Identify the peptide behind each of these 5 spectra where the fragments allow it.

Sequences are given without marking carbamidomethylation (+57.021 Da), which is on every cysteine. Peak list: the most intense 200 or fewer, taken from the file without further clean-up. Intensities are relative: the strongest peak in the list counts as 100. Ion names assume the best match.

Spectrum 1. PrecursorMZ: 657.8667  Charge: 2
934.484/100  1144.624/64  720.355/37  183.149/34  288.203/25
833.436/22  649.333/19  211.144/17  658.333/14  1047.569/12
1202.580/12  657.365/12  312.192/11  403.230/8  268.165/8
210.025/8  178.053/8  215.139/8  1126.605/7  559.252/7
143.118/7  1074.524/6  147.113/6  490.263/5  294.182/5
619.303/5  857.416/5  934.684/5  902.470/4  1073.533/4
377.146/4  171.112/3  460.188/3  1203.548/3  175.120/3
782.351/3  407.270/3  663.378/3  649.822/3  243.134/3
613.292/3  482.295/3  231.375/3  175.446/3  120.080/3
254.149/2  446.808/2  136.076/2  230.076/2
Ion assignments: a2 143.12, b2 171.11, y1 175.12, internal-LP-28 183.15, internal-LP 211.14, internal-IT 215.14, b3 268.17, y2 288.20, internal-PIT-18 294.18, internal-PIT 312.19, y3 403.23, b5 482.30, y4 490.26, y5 619.30, y6 720.36, y7 833.44, y8 934.48, y9 1047.57, y10-18 1126.61, y10 1144.62
Putative peptide: GLPITITESDIR
Estimated confidence: near certain

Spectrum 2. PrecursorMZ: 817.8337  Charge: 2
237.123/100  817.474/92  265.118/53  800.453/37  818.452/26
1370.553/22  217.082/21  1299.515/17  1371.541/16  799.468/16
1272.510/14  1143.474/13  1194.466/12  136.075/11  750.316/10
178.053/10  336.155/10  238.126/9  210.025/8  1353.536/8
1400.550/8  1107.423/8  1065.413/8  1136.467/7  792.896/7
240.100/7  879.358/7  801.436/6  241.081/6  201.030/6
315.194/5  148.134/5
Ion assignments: immonium Y 136.08, y2-18 217.08, a2 237.12, a2 M+1 238.13, b2 265.12, b3 336.16, b10 1143.47, y10-18 1194.47, b11 1272.51, y11 1299.52, y12-17 1353.54, y12 1370.55
Putative peptide: TYASGYAHYEEQES
Estimated confidence: very likely

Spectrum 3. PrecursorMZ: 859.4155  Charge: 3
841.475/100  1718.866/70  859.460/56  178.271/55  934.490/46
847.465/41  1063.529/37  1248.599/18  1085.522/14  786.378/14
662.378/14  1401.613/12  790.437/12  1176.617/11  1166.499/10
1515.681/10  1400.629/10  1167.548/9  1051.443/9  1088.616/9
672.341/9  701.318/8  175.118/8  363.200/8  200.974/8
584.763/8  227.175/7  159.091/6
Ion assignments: y1 175.12, y3 363.20, y6 662.38, y8 790.44, y9 847.47, y10 934.49, y11 1063.53, b10 1166.50, y12 1176.62
Putative peptide: YSEDRIGMVDYALESGGASVISTR
Estimated confidence: very likely

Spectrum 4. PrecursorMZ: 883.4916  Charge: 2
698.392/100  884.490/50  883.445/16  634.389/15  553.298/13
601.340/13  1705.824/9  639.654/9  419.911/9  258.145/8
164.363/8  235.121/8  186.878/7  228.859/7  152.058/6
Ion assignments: b3 258.15, b6-18 553.30, y5 601.34, y6-64 634.39, y6 698.39
Putative peptide: LGSIAEIDLGVPPPIM[Oxidation]K
Estimated confidence: toss-up

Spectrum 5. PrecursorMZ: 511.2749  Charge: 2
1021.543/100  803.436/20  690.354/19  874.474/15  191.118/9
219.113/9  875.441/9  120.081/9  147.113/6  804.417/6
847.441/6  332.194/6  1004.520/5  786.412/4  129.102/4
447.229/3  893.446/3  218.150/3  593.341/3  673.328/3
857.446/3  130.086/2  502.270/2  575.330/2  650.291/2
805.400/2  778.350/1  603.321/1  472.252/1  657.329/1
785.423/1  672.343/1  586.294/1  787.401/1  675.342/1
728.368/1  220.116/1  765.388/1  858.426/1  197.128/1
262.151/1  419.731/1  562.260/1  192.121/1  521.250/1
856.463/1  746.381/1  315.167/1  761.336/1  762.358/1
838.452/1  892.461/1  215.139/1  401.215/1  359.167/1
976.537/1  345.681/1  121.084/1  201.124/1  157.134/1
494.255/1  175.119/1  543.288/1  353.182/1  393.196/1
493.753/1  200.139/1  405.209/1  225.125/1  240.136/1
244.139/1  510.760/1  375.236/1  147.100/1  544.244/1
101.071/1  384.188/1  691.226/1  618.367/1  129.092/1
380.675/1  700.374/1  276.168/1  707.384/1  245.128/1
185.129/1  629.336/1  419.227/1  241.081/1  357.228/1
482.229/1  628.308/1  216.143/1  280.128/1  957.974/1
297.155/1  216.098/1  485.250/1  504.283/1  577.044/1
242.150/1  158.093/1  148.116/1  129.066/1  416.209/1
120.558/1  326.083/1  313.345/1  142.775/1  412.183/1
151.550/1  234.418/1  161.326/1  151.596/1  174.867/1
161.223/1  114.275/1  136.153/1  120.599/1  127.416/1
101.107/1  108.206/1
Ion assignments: immonium K 101.11, immonium F 120.08, immonium F M+1 121.08, y1-18 129.10, y1-17 130.09, y1 147.11, y1 M+1 148.12, internal-AI-28 157.13, internal-AI 185.13, a2 191.12, a2 M+1 192.12, y2-18 200.14, y2-17 201.12, y2 218.15, b2 219.11, b2 M+1 220.12, internal-SR 244.14, y3-17 315.17, b3 332.19, b6(2+) 345.68, internal-SRD 359.17, b4-18 401.22, b4 419.23, internal-ISRD 472.25, precursor-18(2+) 502.27, b5 575.33, y5-17 586.29, y5 603.32, b6-18 672.34, b6-17 673.33, b6 690.35, y7-18 785.42, y7-17 786.41, y7 803.44, a8 847.44, y8-18 856.46, y8-17 857.45, y8 874.47, b8 875.44, precursor 1021.54
Putative peptide: FAISRDNAK
Estimated confidence: near certain

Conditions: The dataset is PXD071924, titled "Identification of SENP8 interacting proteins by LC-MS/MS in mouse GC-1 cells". Biological source: Mus musculus. Proteolysis was carried out with trypsin. The peptides were measured on Orbitrap Fusion Lumos. Note that fragments of known charge are reported as if singly charged.